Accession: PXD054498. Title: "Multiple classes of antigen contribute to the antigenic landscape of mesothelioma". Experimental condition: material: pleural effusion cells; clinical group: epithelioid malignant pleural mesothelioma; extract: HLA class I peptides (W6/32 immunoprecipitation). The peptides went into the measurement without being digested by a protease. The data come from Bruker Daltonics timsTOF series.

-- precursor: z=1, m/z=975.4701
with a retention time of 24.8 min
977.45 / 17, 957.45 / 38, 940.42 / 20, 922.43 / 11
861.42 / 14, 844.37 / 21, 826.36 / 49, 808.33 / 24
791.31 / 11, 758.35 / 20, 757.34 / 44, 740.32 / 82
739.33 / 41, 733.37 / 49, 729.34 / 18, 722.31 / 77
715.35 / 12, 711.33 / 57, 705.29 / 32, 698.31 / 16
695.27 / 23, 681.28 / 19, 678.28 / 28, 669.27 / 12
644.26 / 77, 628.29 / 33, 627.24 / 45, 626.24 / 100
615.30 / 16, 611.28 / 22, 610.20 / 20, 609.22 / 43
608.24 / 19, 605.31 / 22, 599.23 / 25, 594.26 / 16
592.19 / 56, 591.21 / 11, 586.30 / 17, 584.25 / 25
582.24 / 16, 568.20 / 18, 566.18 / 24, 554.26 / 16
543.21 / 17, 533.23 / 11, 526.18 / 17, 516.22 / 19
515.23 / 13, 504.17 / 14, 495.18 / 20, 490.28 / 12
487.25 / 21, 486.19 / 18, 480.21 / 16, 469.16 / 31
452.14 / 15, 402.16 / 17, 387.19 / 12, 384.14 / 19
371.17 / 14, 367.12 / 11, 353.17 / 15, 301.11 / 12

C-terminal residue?
L/I, leucine or isoleucine.

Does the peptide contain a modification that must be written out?
No reportable modification.

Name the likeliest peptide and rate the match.
NQQDGTLSL
Confidence in the match: 99%

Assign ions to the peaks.
y5 at 490.28; y6 at 605.31; y7 at 733.37; y8 at 861.42; b3 at 371.17; b4 at 486.19; b5 at 543.21; b6 at 644.26; b7 at 757.34; b8 at 844.37; y7-H2O at 715.35; b4-NH3 at 469.16; b5-NH3 at 526.18; b6-H2O at 626.24; b6-NH3 at 627.24; b7-H2O at 739.33; b7-NH3 at 740.32; b8-H2O at 826.36; a7 at 729.34; prec-H2O at 957.45; int QDG at 301.11; int QDGT at 402.16; b7+i at 758.35

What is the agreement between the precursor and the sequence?
-4.2 ppm, based on a calculated m/z of 975.4742.

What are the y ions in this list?
y5, y6, y7 and y8.

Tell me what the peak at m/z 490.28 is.
That peak, m/z 490.28, is y5: the last 5 residues (GTLSL), charge 1+.